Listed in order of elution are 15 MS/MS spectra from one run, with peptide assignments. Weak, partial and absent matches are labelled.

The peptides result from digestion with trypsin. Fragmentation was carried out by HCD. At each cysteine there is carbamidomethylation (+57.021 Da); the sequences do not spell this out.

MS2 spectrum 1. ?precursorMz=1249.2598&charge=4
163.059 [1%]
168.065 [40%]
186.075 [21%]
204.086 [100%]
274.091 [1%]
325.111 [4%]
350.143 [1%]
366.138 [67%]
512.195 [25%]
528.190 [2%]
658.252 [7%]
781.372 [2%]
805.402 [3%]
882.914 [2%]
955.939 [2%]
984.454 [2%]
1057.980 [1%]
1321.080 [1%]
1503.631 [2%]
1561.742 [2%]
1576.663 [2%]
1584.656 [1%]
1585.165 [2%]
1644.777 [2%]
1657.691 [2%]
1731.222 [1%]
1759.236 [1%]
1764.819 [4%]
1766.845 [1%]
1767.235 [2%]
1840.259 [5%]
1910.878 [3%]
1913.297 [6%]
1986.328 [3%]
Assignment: unknown
Measured neutral mass: 4993.010 Da

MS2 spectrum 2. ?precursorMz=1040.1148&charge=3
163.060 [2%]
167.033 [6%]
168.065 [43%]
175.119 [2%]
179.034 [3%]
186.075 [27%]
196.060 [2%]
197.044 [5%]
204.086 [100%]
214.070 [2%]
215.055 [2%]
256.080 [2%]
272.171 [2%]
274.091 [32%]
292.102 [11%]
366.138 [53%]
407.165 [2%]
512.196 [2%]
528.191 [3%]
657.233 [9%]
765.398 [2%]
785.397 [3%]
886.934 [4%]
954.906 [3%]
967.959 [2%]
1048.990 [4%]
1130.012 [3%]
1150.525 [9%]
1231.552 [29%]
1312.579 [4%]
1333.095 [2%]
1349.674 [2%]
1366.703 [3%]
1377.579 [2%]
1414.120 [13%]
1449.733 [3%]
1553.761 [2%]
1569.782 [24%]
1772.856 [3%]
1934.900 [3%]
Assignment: no peptide assigned
Measured neutral mass: 3117.323 Da

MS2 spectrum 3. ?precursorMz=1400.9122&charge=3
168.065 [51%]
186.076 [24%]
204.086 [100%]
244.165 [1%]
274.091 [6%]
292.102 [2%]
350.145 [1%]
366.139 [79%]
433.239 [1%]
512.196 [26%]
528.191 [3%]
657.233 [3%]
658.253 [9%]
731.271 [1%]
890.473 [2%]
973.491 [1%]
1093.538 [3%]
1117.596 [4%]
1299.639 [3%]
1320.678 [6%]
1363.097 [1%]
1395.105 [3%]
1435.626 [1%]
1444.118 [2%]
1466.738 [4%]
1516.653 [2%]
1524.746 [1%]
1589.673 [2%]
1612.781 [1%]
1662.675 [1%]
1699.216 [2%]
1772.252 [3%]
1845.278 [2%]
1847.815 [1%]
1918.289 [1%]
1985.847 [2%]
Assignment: VQPFN[Glycan:HexNAc6Hex7Fuc1NeuAc2]VTQGK as its M+2 isotope, 90%
Modified residues: an N-glycan of composition HexNAc6Hex7Fuc1NeuAc2 on N5
Explained intensity: 87%
Bond coverage: 2 of 9
Measured neutral mass: 4199.715 Da (M+2 peak)
Ion assignments: 168.065 (HexNAc-2H2O), 186.076 (HexNAc-H2O), 204.086 (HexNAc), 274.091 (NeuAc-H2O), 292.102 (NeuAc), 366.139 (HexHexNAc), 433.239 (y4), 512.196 (HexHexNAcFuc), 528.191 (Hex2HexNAc), 657.233 (HexHexNAcNeuAc), 890.473 (y8), 1117.596 (Y0), 1320.678 (Y1), 1466.738 (Y1+Fuc)

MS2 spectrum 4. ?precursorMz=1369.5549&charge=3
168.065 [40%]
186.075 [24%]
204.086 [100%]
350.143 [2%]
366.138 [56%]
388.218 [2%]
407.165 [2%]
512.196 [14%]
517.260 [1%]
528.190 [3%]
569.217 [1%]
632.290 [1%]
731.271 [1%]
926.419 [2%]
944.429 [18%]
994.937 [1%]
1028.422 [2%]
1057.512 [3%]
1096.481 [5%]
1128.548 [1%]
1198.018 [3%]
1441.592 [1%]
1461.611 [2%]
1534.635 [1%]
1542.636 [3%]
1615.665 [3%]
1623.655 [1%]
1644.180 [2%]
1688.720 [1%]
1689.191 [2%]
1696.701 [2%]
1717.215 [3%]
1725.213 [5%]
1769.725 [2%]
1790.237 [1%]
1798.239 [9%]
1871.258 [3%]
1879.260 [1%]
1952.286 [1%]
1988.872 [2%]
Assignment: WNNTGCQALPSQDEGPSK carrying about 2118 Da of N-glycan of unsettled composition, 90%
Measured neutral mass: 4105.643 Da
Ion assignments: 168.065 (HexNAc-2H2O), 186.075 (HexNAc-H2O), 204.086 (HexNAc), 366.138 (HexHexNAc), 388.218 (y4), 512.196 (HexHexNAcFuc), 517.260 (y5), 528.190 (Hex2HexNAc), 632.290 (y6), 926.419 (y9-18), 944.429 (y9), 994.937 (Y0^2), 1028.422 (b9-17), 1057.512 (y10), 1096.481 (Y1^2), 1128.548 (y11), 1198.018 (Y2^2), 1988.872 (Y0)

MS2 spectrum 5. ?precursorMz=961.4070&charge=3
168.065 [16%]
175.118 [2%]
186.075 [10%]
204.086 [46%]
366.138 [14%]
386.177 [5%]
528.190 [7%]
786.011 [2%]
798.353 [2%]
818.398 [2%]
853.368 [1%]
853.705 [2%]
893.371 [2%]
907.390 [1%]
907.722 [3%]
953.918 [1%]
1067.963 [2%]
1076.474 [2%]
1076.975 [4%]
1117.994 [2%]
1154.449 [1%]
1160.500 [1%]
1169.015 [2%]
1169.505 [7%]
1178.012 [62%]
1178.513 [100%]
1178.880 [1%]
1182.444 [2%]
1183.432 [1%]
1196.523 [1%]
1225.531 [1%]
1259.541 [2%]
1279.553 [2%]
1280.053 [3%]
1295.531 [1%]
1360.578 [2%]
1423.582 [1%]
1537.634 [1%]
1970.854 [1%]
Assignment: RNDAGSYECEIQNPASAN[Glycan:HexNAc2Hex2]R, 90%
Modified residues: an N-glycan of composition HexNAc2Hex2 on N18
Explained intensity: 90%
Bond coverage: 8 of 18
Measured neutral mass: 2881.199 Da
Ion assignments: 168.065 (HexNAc-2H2O), 175.118 (y1), 186.075 (HexNAc-H2O), 204.086 (HexNAc), 366.138 (HexHexNAc), 386.177 (b3), 528.190 (Hex2HexNAc), 853.368 (b15^2), 893.371 (b8), 907.390 (Y3^3), 907.722 (Y3^3 iso1), 1076.474 (Y0^2), 1076.975 (Y0^2 iso1), 1154.449 (a10), 1178.012 (Y1^2), 1178.513 (Y1^2 iso1), 1182.444 (b10), 1279.553 (Y2^2), 1280.053 (Y2^2 iso1), 1295.531 (b11), 1360.578 (Y3^2), 1423.582 (b12), 1537.634 (b13)

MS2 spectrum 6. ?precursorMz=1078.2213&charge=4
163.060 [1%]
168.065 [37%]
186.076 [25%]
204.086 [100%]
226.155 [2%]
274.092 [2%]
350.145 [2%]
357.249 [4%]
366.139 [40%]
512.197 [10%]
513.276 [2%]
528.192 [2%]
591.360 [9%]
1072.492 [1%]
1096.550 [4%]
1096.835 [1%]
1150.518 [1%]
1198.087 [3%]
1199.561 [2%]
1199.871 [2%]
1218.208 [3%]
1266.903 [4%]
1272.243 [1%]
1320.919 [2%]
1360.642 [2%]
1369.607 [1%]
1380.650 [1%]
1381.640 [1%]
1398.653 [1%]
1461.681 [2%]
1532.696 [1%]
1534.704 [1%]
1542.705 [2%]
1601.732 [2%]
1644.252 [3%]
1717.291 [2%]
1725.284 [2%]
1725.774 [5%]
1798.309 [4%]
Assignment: unassigned
Measured neutral mass: 4308.856 Da

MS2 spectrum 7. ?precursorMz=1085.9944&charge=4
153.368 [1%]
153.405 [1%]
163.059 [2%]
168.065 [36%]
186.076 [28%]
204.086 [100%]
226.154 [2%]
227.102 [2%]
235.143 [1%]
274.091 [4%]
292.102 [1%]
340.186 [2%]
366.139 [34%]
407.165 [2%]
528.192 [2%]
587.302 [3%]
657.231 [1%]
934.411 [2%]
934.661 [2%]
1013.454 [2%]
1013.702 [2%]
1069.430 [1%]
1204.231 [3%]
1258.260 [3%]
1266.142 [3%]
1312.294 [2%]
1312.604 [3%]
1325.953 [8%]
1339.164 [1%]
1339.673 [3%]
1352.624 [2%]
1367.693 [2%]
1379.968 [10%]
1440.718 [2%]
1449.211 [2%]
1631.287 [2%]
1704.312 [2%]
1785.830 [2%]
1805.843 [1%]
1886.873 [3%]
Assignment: none found
Measured neutral mass: 4339.948 Da

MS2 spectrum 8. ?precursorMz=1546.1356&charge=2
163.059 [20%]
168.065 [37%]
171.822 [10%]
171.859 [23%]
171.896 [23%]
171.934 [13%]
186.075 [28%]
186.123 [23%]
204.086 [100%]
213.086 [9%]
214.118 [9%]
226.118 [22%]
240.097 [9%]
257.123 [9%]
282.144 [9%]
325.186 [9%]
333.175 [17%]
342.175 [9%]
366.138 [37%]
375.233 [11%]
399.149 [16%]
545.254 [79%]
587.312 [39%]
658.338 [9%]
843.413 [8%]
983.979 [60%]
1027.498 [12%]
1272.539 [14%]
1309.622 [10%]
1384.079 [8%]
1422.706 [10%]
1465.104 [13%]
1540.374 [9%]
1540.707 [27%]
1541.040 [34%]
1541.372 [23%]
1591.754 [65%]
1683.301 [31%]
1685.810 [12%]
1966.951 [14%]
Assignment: no peptide assigned
Measured neutral mass: 3090.257 Da

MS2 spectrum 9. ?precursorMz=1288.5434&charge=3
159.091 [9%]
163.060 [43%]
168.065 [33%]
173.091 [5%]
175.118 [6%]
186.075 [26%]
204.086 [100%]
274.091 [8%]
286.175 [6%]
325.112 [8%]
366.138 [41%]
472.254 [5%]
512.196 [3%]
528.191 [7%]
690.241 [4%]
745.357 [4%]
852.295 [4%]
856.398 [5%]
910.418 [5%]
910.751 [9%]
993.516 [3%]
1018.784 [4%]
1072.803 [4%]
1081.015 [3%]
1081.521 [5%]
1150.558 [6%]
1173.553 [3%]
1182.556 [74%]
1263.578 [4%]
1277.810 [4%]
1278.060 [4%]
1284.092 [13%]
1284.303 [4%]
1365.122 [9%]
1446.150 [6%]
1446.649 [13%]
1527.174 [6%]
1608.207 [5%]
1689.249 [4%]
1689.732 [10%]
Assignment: TALWVATDHNM[Oxidation]DNTSTVLR, glycosylated (about 1703 Da of glycan, composition uncertain), 90%
Measured neutral mass: 3862.608 Da
Ion assignments: 159.091 (immonium W), 168.065 (HexNAc-2H2O), 173.091 (b2), 175.118 (y1), 186.075 (HexNAc-H2O), 204.086 (HexNAc), 286.175 (b3), 366.138 (HexHexNAc), 472.254 (b4), 528.191 (Hex2HexNAc), 856.398 (Y2^3), 910.418 (Y3^3), 910.751 (Y3^3 iso1), 1081.015 (Y0^2), 1081.521 (Y0^2 iso1), 1182.556 (Y1^2), 1284.092 (Y2^2), 1365.122 (Y3^2), 1446.150 (Y4^2), 1446.649 (Y4^2 iso1), 1527.174 (Y5^2)

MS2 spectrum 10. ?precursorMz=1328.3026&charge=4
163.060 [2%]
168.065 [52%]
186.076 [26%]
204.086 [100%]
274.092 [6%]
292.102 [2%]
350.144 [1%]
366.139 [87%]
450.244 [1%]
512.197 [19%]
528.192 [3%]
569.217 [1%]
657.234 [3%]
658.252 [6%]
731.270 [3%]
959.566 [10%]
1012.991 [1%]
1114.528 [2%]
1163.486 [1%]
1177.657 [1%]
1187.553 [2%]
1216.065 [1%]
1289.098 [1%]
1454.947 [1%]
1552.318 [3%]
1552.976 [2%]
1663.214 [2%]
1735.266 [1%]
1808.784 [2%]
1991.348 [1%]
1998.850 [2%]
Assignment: unknown
Measured neutral mass: 5309.181 Da

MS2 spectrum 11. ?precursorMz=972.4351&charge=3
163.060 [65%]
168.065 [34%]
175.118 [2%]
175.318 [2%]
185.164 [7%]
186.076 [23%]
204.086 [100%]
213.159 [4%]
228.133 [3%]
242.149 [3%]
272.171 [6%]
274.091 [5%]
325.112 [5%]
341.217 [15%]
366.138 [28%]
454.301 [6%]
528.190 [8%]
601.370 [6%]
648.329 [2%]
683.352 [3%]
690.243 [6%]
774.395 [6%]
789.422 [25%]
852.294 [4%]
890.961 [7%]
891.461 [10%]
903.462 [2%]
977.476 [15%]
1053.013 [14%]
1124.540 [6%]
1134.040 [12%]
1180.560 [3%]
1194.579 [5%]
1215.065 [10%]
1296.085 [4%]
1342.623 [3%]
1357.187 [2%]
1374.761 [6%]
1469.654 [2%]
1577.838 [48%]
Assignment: LVQLFPNDTSLK plus an N-glycan near 1541 Da; its composition is open, 90%
Measured neutral mass: 2914.283 Da
Ion assignments: 168.065 (HexNAc-2H2O), 185.164 (a2), 186.076 (HexNAc-H2O), 204.086 (HexNAc), 213.159 (b2), 228.133 (internal VQ), 242.149 (internal QL), 341.217 (b3), 366.138 (HexHexNAc), 454.301 (b4), 528.190 (Hex2HexNAc), 601.370 (b5), 648.329 (Y3^3), 774.395 (y7), 789.422 (Y1^2), 890.961 (Y2^2), 891.461 (Y2^2 iso1), 903.462 (y8-18), 1053.013 (Y4^2), 1134.040 (Y5^2), 1374.761 (Y0), 1577.838 (Y1)

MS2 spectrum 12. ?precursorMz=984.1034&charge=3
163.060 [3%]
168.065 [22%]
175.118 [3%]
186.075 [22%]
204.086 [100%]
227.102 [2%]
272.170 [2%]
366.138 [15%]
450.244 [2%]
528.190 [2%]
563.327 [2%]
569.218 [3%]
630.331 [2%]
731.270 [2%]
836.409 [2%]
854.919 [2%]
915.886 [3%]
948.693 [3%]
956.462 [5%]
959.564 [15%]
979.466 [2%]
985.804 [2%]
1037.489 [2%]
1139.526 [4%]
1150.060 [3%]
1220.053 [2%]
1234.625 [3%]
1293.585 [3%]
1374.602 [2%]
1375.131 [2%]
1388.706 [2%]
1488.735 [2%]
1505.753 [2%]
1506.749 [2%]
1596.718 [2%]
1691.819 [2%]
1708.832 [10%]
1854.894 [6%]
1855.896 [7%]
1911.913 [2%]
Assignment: EN[Glycan:HexNAc4Hex3Fuc1]TSDPSLVIAFGR, 90%
Modified residues: an N-glycan of composition HexNAc4Hex3Fuc1 on N2
Explained intensity: 81%
Bond coverage: 4 of 13
Measured neutral mass: 2949.288 Da
Ion assignments: 168.065 (HexNAc-2H2O), 175.118 (y1), 186.075 (HexNAc-H2O), 204.086 (HexNAc), 366.138 (HexHexNAc), 450.244 (y4), 528.190 (Hex2HexNAc), 563.327 (y5), 854.919 (Y1^2), 956.462 (Y2^2), 959.564 (y9), 1037.489 (Y3^2), 1505.753 (Y0), 1506.749 (Y0 iso1), 1708.832 (Y1), 1854.894 (Y1+Fuc), 1855.896 (Y1+Fuc iso1), 1911.913 (Y2)

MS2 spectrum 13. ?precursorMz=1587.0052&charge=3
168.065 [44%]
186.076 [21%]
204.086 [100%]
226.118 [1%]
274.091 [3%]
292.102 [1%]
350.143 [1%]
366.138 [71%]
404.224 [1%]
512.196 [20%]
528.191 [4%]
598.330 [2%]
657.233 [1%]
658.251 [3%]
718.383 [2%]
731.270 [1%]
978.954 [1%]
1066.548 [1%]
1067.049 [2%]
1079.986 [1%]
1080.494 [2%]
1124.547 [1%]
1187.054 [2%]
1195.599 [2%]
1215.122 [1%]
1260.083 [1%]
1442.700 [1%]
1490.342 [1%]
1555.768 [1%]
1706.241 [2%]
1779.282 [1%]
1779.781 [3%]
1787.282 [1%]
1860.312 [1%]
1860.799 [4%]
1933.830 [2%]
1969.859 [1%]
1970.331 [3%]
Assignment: ITPNNNGTYACFVSNLATGR with an N-glycan of about 2588 Da, composition not settled, taking the precursor as the M+1 isotope peak, 90%
Measured neutral mass: 4757.994 Da
Ion assignments: 168.065 (HexNAc-2H2O), 186.076 (HexNAc-H2O), 204.086 (HexNAc), 366.138 (HexHexNAc), 404.224 (y4), 512.196 (HexHexNAcFuc), 528.191 (Hex2HexNAc), 718.383 (y7), 1124.547 (y10), 1187.054 (Y1^2), 1195.599 (y11), 1260.083 (Y1+Fuc^2), 1442.700 (y13-17)

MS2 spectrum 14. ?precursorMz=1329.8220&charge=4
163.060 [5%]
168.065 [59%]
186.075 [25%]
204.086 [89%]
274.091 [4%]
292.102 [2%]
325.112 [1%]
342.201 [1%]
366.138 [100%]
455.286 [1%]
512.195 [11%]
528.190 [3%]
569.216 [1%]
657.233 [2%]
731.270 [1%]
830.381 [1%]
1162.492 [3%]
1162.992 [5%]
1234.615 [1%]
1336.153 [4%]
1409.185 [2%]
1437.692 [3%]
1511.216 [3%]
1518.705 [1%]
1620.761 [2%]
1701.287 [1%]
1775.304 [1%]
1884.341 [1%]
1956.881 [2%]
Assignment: no confident match
Measured neutral mass: 5315.259 Da

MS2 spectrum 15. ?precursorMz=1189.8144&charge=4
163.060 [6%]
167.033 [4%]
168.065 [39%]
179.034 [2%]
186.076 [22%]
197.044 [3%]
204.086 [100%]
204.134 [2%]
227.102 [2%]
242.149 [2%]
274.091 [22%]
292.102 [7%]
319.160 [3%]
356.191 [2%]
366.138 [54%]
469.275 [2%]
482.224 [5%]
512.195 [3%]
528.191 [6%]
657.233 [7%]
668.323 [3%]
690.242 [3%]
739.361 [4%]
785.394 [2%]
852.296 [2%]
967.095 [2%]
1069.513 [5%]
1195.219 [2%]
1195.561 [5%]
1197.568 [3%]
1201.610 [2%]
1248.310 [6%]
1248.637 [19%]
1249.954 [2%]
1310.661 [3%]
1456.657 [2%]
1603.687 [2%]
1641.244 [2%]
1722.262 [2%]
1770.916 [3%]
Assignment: unknown
Measured neutral mass: 4755.228 Da